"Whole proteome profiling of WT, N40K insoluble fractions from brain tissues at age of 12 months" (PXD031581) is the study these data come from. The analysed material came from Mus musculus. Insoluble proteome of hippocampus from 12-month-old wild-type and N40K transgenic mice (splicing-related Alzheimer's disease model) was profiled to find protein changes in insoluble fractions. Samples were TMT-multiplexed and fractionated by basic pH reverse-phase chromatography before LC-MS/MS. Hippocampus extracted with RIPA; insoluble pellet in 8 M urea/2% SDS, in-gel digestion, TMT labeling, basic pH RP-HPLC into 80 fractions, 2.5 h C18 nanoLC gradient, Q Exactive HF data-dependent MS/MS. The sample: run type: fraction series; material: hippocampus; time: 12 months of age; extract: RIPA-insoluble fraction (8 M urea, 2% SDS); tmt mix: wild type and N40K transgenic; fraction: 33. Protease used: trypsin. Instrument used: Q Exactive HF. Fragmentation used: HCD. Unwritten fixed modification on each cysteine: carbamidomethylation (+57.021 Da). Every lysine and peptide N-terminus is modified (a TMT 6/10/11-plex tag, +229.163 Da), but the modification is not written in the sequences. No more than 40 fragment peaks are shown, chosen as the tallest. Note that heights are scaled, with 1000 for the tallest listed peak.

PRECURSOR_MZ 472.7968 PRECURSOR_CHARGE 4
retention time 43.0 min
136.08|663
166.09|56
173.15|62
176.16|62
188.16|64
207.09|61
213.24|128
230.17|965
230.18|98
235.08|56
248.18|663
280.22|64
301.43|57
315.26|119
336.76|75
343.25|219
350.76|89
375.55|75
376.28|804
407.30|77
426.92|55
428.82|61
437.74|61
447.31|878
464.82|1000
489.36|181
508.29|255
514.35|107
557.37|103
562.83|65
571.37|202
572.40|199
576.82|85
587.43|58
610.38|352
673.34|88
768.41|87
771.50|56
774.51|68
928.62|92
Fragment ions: 376.28 is y1, 447.31 is y2, 610.38 is y3, 587.43 is b1, 350.76 is b2^2, 407.30 is b3^2, 928.62 is b4, 464.82 is b4^2, 514.35 is b5^2, 571.37 is b6^2, 136.08 is immonium Y, 230.17 is whole tag
Suggested sequence: KLIDVNHYAK
Reliability: secure, 99%
Alternative assignments: none found
PTMs: only the fixed ones
Elemental formula: C79[13C]12H149N18[15N]3O21
Precursor error: +1.6 ppm
Intensity explained: 62%
Bonds covered: 9 of 9
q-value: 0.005
Protein's organism: Mus musculus